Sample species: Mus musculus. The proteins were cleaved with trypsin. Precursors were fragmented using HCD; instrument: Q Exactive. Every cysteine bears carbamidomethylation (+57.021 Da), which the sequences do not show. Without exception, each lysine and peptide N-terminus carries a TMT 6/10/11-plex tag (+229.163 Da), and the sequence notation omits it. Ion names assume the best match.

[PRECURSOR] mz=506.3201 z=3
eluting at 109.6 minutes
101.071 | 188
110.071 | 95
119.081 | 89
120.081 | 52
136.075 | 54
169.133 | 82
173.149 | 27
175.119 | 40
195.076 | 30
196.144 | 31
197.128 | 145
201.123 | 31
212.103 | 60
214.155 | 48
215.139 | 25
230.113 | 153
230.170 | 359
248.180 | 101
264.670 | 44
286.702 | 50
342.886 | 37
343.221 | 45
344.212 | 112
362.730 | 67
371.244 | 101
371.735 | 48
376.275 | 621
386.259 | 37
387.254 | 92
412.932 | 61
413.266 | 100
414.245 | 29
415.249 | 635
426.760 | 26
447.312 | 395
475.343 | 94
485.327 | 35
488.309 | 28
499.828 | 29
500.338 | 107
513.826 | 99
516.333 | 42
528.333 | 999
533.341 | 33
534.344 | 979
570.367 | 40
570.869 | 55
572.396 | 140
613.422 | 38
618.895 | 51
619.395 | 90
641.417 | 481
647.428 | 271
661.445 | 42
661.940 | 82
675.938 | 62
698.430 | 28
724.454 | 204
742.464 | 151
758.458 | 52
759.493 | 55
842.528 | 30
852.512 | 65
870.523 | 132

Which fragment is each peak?
  376.275 y1
  447.312 y2
  534.344 y3
  647.428 y4
  344.212 b1
  415.249 b2
  528.333 b3
  641.417 b4
  742.464 b5
  870.523 b6
  516.333 y3-H2O
  758.458 y5-NH3
  724.454 b5-H2O
  852.512 b6-H2O
  387.254 a2
  500.338 a3
  613.422 a4
  842.528 a6
  197.128 internal-LT-H2O
  201.123 internal-IS
  212.103 internal-TQ-H2O
  215.139 internal-LT
  230.113 internal-TQ
  101.071 imm(Q)
  230.170 intact tag

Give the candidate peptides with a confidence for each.
* NALLTQISAK 0.99

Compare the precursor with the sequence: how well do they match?
Theory gives m/z 506.3203; the error is then -0.4 ppm.

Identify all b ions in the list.
b1, b2, b3, b4, b5 and b6.

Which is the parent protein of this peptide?
Golgb1 protein (Golgb1, B2RWW2), residues 1859 to 1868.